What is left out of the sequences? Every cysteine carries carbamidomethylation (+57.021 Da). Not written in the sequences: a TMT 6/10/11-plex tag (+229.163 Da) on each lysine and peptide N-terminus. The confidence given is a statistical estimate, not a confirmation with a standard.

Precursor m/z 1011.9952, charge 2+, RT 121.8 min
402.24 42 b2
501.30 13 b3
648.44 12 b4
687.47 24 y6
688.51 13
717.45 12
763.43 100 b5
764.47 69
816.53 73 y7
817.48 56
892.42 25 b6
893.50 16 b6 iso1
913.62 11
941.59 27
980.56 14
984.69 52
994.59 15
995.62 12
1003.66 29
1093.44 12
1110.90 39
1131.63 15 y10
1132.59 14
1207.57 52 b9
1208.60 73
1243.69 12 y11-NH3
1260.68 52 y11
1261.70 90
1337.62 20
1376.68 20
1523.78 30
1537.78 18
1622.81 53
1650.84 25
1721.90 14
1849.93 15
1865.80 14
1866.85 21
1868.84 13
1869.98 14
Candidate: GDVFDEEADESLLAQR [high, 90%]
Elemental formula: C83[13C]4H136N21[15N]O33
Calculated mass: 2021.9745 Da
Precursor error: +0.7 ppm
Explained intensity: 35%
Cleavages seen: 7 of 15
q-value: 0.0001
Protein: Protein YAE1 homolog (YAE1, Q9NRH1)
Order not fixed by the main ion series: G1-D2, E7-D9, S11-R16

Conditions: Organism(s): Homo sapiens. Sample conditions: run type: fraction series; strain: Jurkat; material: cells; health: T-cell acute lymphoblastic leukemia cell line; time: 4 hours; tmt channels: vehicle (DMSO) x3, ALV1 1 µM, ALV2 1 µM; fraction: 11. Protease for the digest: trypsin. Setup: Orbitrap Fusion Lumos, CID. Fragments were measured at unit resolution, so match them within 0.5 m/z.